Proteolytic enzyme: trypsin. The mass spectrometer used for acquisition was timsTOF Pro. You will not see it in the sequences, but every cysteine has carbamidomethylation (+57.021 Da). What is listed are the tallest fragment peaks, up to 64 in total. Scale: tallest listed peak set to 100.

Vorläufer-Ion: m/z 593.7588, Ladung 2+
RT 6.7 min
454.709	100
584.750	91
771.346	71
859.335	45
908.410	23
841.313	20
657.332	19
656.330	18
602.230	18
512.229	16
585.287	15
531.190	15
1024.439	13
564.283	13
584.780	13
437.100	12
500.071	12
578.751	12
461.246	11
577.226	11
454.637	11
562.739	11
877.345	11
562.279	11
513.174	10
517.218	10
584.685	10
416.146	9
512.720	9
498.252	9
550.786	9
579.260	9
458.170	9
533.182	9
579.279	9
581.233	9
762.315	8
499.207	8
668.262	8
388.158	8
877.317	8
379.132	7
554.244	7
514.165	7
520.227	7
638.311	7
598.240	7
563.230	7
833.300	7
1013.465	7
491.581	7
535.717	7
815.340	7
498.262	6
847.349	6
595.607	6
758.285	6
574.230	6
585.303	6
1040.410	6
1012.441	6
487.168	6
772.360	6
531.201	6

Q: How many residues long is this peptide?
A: Residue count: 10.

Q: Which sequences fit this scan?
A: YDHDASSTYK
Reliability: 99%
Runners-up: none close

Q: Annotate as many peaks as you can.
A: 454.709 is y8^2+ | 584.750 is p-H2O^2+ | 771.346 is y7 | 859.335 is b8-H2O | 908.410 is y8 | 656.330 is y6 | 602.230 is b5 | 512.229 is y9^2+ | 585.287 is y5 | 531.190 is b4 | 877.345 is b8 | 513.174 is b4-H2O | 498.252 is y4 | 388.158 is a3 | 638.311 is y6-H2O | 758.285 is b7-H2O | 574.230 is a5 | 1040.410 is b9